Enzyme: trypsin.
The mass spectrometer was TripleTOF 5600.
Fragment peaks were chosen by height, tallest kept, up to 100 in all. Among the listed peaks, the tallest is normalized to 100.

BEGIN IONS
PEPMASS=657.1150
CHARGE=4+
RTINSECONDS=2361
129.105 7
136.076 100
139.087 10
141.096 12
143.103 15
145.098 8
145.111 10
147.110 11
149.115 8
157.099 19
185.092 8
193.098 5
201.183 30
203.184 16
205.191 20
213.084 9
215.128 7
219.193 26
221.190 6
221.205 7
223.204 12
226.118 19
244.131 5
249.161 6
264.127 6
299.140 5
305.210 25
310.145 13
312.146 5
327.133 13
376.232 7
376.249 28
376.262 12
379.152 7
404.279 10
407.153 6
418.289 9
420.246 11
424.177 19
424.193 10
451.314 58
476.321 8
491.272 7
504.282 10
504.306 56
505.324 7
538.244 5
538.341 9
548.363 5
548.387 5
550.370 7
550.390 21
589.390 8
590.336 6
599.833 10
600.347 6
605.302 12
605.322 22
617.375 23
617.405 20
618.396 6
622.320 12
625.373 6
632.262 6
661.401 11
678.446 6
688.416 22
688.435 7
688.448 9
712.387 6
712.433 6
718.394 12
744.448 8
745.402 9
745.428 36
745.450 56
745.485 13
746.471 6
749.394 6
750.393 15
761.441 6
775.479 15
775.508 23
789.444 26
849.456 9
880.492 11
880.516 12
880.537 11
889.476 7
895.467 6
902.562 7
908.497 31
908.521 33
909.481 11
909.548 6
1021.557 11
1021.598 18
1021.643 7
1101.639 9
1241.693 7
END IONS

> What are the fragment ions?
[(451.314, "y1 +K(+304.21)"), (550.390, "y2 +V"), (678.446, "y3 +Q"), (775.508, "y4 +P"), (1101.639, "y7 +PDN"), (599.833, "y8²⁺ +P"), (376.249, "b1 +(+304.21)-A"), (504.306, "b2 +Q"), (688.435, "b4 +IA"), (745.450, "b5 +G"), (908.521, "b6 +Y"), (1021.598, "b7 +L"), (1241.693, "b9 +YG"), (712.387, "y11-H2O²⁺"), (476.321, "a2"), (589.390, "a3"), (880.516, "a6"), (226.118, "int GVS-H2O"), (244.131, "int GVS"), (327.133, "int PDN"), (136.076, "imm(Y)"), (305.210, "whole tag")]

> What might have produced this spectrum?
(+304.21)-AQIAGYLYGVSPPDNPQVK(+304.21)
Estimated confidence: firm, 99%
Other possibilities: nothing close